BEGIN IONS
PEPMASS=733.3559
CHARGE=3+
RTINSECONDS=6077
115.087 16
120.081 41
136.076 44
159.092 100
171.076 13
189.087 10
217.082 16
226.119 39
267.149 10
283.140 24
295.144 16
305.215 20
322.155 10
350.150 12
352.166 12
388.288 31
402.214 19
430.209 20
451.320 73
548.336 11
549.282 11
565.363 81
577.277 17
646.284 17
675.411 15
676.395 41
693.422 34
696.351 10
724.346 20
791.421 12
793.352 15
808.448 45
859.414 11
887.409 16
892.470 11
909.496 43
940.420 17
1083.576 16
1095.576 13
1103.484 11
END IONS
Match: TDPQGFFFYWTDQNK(tmtpro)
Estimated probability: 0.99
Modifications: a TMTpro tag on K15; Elemental formula: C98[13C]7H141N21[15N]2O29; Monoisotopic mass: 2197.0441 Da; Precursor mass error: +0.8 ppm; Share of listed intensity explained: 86%; Bond coverage: 10 of 14; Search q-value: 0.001; Protein match: 1-phosphatidylinositol 4,5-bisphosphate phosphodiesterase beta-1 (Plcb1, P10687); Protein positions: 45-59; Neutral mass: 2197.046 Da; Order taken from the database: T1-D2, P3-F6
Peak annotations:
- y1 +K(tmtpro), 451.320
- y2 +N, 565.363
- y3 +Q, 693.422
- y4 +D, 808.448
- y5 +T, 909.496
- y6 +W, 1095.576
- b2 +TD, 217.082
- b6, 646.284
- b7 +F, 793.352
- b8 +F, 940.420
- b9 +Y, 1103.484
- y2-NH3, 548.336
- y3-H2O, 675.411
- y3-NH3, 676.395
- y4-NH3, 791.421
- y5-NH3, 892.470
- a2, 189.087
- internal PQ, 226.119
- internal FF-CO, 267.149
- internal PQG, 283.140
- internal FF, 295.144
- internal YW-CO, 322.155
- internal YW, 350.150
- internal GFF, 352.166
- internal PQGF, 430.209
- internal PQGFF, 577.277
- internal PQGFFF, 724.346
- immonium F, 120.081
- immonium Y, 136.076
- immonium W, 159.092
- tag ion, 305.215

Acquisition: The specimen is from Rattus norvegicus. The sample: material: hippocampus; time: young adult (8 weeks old at start); tmt mix: ethanol gavage and water gavage rats; fraction: 4. The peptides result from digestion with trypsin. Data acquired on Q Exactive HF.